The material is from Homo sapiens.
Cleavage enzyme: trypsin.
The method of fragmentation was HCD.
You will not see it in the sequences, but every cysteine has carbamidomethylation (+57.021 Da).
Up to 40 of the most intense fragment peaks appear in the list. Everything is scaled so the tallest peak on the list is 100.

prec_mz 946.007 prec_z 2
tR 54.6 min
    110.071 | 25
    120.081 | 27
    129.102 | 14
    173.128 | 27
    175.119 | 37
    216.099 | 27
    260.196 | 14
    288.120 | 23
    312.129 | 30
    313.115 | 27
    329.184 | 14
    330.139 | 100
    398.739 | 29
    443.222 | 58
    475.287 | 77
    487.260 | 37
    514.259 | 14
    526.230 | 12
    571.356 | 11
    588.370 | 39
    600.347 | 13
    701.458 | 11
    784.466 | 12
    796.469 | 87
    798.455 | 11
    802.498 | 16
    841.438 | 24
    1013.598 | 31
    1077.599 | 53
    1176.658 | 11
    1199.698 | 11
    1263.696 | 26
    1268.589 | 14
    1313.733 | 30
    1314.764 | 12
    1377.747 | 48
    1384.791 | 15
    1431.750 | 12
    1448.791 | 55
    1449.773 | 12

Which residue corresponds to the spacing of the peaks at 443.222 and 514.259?
Difference 71.037, in line with alanine (A) (residue mass 71.037).

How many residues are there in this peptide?
Residues: 17.

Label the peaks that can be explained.
260.196: y2+ +LK, 475.287: y4+ +SQ, 588.370: y5+ +L, 701.458: y6+ +L, 802.498: y7+ +T, 1077.599: y9+ +M[Oxidation]Q, 1176.658: y10+ +V, 1263.696: y11+ +S, 1377.747: y12+ +N, 1448.791: y13+ +A, 330.139: b3+ +NSQ, 443.222: b4+ +L, 514.259: b5+ +A, 129.102: y1-H2O+, 571.356: y5-NH3+, 1013.598: y9-CH4SO+, 1199.698: y11-CH4SO+, 1313.733: y12-CH4SO+, 1431.750: y13-NH3+, 312.129: b3-H2O+, 313.115: b3-NH3+, 216.099: int(SQ)

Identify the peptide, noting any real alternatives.
NSQLANSVM[Oxidation]QTLLSQLK (prob. 0.99)

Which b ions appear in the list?
b3, b4 and b5.

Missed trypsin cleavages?
Zero missed sites.

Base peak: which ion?
The ion at m/z 330.139 is b3+, corresponding to the first 3 residues (NSQ), charge 1+.

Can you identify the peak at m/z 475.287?
The peak at m/z 475.287 is y4+: the last 4 residues (SQLK), charge 1+.